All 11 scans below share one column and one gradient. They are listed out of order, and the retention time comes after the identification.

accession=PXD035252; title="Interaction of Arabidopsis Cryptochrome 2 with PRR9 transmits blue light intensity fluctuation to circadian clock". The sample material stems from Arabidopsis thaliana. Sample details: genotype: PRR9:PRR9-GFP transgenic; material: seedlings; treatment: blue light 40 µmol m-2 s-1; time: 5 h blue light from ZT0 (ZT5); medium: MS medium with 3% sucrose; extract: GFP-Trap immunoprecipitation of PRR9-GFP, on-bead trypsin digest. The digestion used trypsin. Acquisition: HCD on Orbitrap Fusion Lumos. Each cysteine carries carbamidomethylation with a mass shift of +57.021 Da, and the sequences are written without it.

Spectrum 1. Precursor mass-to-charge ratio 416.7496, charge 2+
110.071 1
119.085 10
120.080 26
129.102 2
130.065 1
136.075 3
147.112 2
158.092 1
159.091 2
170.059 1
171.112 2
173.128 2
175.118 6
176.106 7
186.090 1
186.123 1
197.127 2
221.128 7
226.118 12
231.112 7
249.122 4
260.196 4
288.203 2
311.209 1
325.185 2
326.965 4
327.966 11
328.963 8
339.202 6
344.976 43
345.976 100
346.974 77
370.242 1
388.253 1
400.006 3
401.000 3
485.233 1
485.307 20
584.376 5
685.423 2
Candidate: FTVPQIK (0.99)
Fragment matches: y1 (147.11) | y2 (260.20) | y3 (388.25) | y4 (485.31) | y5 (584.38) | y6 (685.42) | b2 (249.12) | y1-H2O (129.10) | y3-H2O (370.24) | b2-H2O (231.11) | a2 (221.13) | imm. F (120.08)
Recorded at 64.7 min

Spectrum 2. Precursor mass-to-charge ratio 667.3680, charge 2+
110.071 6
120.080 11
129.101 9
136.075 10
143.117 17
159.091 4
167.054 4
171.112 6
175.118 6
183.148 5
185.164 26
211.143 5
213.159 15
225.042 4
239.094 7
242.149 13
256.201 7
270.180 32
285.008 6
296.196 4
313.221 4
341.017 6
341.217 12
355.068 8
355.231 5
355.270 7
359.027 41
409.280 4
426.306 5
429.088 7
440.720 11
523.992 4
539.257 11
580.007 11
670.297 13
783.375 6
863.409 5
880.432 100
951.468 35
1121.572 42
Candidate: LVGLAPLMGSYGR (0.99)
Fragment matches: y1 (175.12) | y5 (539.26) | y6 (670.30) | y7 (783.38) | y8 (880.43) | y8(2+) (440.72) | y9 (951.47) | y11 (1121.57) | b2 (213.16) | b3 (270.18) | y8-NH3 (863.41) | a2 (185.16) | internal GL-CO (143.12) | internal GL (171.11) | internal PL-CO (183.15) | internal PL (211.14) | internal GLA (242.15) | internal VGLA (341.22) | imm. Y (136.08)
Recorded at 85.8 min

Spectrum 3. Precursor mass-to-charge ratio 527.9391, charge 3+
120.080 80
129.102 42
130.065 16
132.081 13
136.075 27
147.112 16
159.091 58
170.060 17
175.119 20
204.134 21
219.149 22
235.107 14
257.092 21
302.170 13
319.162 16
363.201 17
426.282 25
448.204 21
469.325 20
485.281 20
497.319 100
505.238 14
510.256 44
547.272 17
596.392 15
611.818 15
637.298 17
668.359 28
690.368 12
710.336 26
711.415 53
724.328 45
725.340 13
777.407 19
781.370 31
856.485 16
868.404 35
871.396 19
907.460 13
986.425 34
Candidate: RIGVAVDFSDCSKK (0.99)
Fragment matches: y1 (147.11) | y5 (637.30) | y6 (724.33) | y7 (871.40) | y8 (986.43) | b4 (426.28) | b5 (497.32) | b6 (596.39) | b7 (711.42) | y1-H2O (129.10) | a5 (469.33) | imm. F (120.08)
Probable co-eluting peptide: WSAYVEDGK, 2+, precursor 527.74. Ions: y2 (204.13) | y3 (319.16) | y4 (448.20) | y5 (547.27) | y6 (710.34) | y7 (781.37) | y8 (868.40)
Recorded at 45.8 min

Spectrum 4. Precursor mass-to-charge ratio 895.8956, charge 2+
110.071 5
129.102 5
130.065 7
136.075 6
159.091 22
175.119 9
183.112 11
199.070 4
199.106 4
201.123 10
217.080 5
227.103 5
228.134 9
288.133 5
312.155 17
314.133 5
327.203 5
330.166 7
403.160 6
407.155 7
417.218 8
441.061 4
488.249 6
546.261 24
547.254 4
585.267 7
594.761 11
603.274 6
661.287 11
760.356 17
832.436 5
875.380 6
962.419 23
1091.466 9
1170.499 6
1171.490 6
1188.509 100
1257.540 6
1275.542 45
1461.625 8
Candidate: LSEWSPESDVDENQR (0.99)
Fragment matches: y1 (175.12) | y3 (417.22) | y4 (546.26) | y5 (661.29) | y6 (760.36) | y7 (875.38) | y8 (962.42) | y9 (1091.47) | y10 (1188.51) | y10(2+) (594.76) | y11 (1275.54) | y12 (1461.63) | b2 (201.12) | b3 (330.17) | b5 (603.27) | y10-H2O (1170.50) | y10-NH3 (1171.49) | y11-H2O (1257.54) | b2-H2O (183.11) | b3-H2O (312.16) | b5-H2O (585.27) | internal SE-H2O (199.07) | internal PE-CO (199.11) | internal SE (217.08) | internal PE (227.10) | internal SPE (314.13) | internal SEW (403.16) | imm. W (159.09)
Recorded at 58.7 min

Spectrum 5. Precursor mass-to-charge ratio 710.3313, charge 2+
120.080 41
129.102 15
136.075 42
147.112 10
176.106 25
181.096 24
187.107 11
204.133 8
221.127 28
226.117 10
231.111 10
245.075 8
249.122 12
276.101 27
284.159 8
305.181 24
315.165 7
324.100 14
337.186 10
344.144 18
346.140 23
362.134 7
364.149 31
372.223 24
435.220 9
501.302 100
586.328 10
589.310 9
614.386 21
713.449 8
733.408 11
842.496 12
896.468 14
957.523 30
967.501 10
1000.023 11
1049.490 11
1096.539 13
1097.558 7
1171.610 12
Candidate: YCEAYSSLLEGK (0.90)
Fragment matches: y1 (147.11) | y2 (204.13) | y7 (733.41) | y8 (896.47) | y9 (967.50) | y10 (1096.54) | b2 (324.10) | y1-H2O (129.10) | y2-NH3 (187.11) | y3-H2O (315.17) | imm. Y (136.08)
Probable co-eluting peptide: FTDVDEVIPVSAK, 2+, precursor 710.37. Ions: b2 (249.12) | y3 (305.18) | b3 (364.15) | y5 (501.30) | y6 (614.39) | y7 (713.45) | y8 (842.50) | y9 (957.52) | y11 (1171.61)
Recorded at 72.8 min

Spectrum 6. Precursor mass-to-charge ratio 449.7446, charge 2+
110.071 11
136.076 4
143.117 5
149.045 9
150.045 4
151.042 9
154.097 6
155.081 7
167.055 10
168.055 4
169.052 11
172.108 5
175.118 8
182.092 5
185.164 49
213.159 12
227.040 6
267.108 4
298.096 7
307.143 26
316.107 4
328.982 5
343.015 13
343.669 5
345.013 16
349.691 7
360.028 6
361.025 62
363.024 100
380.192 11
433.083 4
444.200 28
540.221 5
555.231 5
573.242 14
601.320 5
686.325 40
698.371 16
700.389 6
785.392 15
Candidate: IVIEHCK (0.99)
Fragment matches: y2 (307.14) | y3 (444.20) | y4 (573.24) | y5 (686.33) | y5(2+) (343.67) | y6 (785.39) | b2 (213.16) | y4-H2O (555.23) | a2 (185.16) | internal IEH (380.19) | internal IEHC (540.22) | imm. H (110.07)
Recorded at 17.7 min

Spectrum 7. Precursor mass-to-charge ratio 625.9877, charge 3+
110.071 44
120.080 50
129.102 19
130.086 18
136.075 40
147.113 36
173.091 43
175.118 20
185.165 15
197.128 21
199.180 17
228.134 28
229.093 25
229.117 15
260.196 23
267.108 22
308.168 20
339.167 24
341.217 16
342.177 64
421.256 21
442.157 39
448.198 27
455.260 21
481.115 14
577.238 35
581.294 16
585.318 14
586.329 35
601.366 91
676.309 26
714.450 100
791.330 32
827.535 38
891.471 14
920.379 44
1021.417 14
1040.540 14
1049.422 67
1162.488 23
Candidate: YFHEVDEELINNLIK (0.99)
Fragment matches: y1 (147.11) | y2 (260.20) | y5 (601.37) | y6 (714.45) | y7 (827.54) | b3 (448.20) | b4 (577.24) | b5 (676.31) | b6 (791.33) | b7 (920.38) | b8 (1049.42) | y1-H2O (129.10) | y1-NH3 (130.09) | internal IN (228.13) | internal NN (229.09) | internal EV (229.12) | internal HE (267.11) | internal LIN (341.22) | internal INN (342.18) | internal LINN (455.26) | imm. H (110.07) | imm. F (120.08) | imm. Y (136.08)
Recorded at 87.4 min

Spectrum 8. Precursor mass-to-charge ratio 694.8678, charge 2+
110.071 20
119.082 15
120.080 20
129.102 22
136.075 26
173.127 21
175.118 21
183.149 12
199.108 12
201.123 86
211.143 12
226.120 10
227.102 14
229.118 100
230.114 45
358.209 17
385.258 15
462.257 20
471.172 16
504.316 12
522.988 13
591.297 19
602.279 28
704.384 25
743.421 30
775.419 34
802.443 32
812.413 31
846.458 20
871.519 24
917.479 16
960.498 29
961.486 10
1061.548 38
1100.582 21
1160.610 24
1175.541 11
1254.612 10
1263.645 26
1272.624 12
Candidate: VEVTNAAIESLDK (0.99)
Fragment matches: y4 (462.26) | y5 (591.30) | y6 (704.38) | y7 (775.42) | y8 (846.46) | y9 (960.50) | y10 (1061.55) | y11 (1160.61) | b2 (229.12) | y1-H2O (129.10) | y12-NH3 (1272.62) | a2 (201.12)
Recorded at 67.1 min

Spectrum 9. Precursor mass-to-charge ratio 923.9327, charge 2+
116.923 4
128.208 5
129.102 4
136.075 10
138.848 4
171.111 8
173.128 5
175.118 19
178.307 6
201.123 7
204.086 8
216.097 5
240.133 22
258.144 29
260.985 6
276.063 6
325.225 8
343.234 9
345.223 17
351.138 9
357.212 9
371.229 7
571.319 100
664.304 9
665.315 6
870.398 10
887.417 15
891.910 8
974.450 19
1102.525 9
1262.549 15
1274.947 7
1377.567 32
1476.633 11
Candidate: IGSLVDCQSSNDPEGLR (0.99)
Fragment matches: y1 (175.12) | y3 (345.22) | y5 (571.32) | y8 (887.42) | y9 (974.45) | y11 (1262.55) | y12 (1377.57) | y13 (1476.63) | b2 (171.11) | b3 (258.14) | b4 (371.23) | y8-NH3 (870.40) | b3-H2O (240.13) | a4 (343.23) | internal SL-CO (173.13) | internal SL (201.12) | internal QS (216.10) | internal DC (276.06) | internal GSLV (357.21)
Recorded at 58.5 min

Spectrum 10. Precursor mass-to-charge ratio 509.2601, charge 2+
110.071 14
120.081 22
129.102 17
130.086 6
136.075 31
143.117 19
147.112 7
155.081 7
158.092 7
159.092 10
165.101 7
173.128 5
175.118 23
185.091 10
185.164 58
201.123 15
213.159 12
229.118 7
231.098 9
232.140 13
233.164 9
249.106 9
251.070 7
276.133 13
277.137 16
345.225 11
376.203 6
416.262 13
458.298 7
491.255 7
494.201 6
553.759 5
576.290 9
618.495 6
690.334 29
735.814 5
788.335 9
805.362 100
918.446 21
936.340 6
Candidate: VLDNCALGR (0.99)
Fragment matches: y1 (175.12) | y2 (232.14) | y3 (345.23) | y4 (416.26) | y5 (576.29) | y6 (690.33) | y7 (805.36) | y8 (918.45) | b2 (213.16) | y1-NH3 (158.09) | y7-NH3 (788.34) | a2 (185.16) | internal LD-CO (201.12) | internal LD (229.12)
Recorded at 37.1 min

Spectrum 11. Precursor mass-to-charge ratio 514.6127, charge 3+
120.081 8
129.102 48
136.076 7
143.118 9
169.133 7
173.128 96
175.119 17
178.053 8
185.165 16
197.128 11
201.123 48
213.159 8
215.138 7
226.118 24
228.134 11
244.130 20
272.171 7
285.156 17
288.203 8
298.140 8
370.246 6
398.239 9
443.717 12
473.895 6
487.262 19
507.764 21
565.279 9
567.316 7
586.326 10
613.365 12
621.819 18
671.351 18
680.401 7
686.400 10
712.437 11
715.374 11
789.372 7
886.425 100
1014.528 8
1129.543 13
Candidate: SLVLDKPEQDELR (0.99)
Fragment matches: y1 (175.12) | y2 (288.20) | y6 (789.37) | y7 (886.43) | y7(2+) (443.72) | y8 (1014.53) | y8(2+) (507.76) | y9 (1129.54) | y9(2+) (565.28) | y10(2+) (621.82) | y11(2+) (671.35) | b2 (201.12) | a2 (173.13) | internal LV-CO (185.17) | internal LV (213.16) | internal DK (244.13)
Recorded at 54.6 min